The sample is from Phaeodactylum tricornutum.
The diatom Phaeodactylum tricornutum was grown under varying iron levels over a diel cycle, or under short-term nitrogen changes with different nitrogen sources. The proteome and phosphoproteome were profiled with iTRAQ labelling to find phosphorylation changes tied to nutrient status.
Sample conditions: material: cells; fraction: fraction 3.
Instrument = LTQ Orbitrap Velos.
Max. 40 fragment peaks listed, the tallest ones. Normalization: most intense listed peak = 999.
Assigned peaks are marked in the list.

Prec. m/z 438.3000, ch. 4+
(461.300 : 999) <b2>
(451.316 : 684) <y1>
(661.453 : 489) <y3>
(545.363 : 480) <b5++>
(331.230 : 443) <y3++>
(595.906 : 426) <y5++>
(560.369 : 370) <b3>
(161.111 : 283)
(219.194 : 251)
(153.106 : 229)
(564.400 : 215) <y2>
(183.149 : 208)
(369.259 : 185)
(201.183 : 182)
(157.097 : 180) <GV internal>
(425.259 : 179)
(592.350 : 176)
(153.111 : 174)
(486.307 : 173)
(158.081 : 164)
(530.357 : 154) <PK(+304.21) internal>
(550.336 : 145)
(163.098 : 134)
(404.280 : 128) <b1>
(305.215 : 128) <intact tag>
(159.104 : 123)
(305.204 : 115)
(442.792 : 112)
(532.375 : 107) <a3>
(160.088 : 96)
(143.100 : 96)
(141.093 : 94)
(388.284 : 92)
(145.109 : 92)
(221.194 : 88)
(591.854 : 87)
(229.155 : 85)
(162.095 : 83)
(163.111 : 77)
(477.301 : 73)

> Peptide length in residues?
8 amino acid residues.

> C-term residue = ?
Lysine, symbol K.

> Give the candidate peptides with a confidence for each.
- (+304.21)-VGVPK(+304.21)PLK(+304.21) | 99%

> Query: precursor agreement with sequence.
With a calculated m/z of 438.2984, the error comes to +3.7 ppm.

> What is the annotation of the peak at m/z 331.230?
m/z 331.230 represents y3++, namely the last 3 residues (PLK), charge 2+.

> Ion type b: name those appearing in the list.
b1, b2, b3 and b5.

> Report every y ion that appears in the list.
y1, y2, y3 and y5.